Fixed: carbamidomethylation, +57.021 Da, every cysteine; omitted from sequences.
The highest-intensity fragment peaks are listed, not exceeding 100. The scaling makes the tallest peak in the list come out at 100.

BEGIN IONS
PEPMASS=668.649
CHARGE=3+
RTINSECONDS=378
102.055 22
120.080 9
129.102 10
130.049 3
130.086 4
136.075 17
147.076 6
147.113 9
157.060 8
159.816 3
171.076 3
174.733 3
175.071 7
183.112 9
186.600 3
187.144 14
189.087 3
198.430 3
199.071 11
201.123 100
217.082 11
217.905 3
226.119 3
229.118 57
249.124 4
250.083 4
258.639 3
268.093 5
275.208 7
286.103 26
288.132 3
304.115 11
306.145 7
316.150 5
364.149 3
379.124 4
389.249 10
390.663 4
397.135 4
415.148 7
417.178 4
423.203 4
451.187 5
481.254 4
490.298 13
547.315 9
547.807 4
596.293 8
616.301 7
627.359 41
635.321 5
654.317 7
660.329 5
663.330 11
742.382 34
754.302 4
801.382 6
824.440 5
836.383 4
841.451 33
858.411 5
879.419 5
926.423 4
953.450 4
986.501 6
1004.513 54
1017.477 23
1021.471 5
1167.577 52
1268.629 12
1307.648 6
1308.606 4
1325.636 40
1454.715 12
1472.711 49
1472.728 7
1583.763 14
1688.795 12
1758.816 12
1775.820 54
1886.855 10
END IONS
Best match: VESSEFGTYYVDHTNKK
Conf.: confident, 99%
Calculated monoisotopic mass: 2002.9272 Da
Bonds covered: 15 of 16
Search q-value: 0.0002
Precursor neutral mass: 2002.925 Da
Peak assignments: y1 (147.113); y2 (275.208); y3 (389.249); y4 (490.298); y5 (627.359); y6 (742.382); y7 (841.451); y8 (1004.513); y9 (1167.577); y10 (1268.629); y11 (1325.636); y11^2+ (663.330); y12 (1472.711); y13^2+ (801.382); y14 (1688.795); y15 (1775.820); b2 (229.118); b3 (316.150); y1-18 (129.102); y1-17 (130.086); y8-18 (986.501); y11-18^2+ (654.317); y12-18 (1454.715); y14-17^2+ (836.383); y16-18 (1886.855); a2 (201.123); internal SS-28 (147.076); internal SS-18 (157.060); internal SS (175.071); internal ES-28 (189.087); internal ES-18 (199.071); internal ES (217.082); internal ESS-18 (286.103); internal FGT-18 (288.132); internal ESS (304.115); internal FGT (306.145); internal SEF (364.149); internal HTNK (481.254); imm. E (102.055); imm. F (120.080); imm. Y (136.075)

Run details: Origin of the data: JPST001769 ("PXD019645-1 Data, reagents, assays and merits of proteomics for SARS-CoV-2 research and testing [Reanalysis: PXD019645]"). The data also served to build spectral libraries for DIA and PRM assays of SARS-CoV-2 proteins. Proteins were digested with trypsin. The peptides were measured on Orbitrap Fusion Lumos.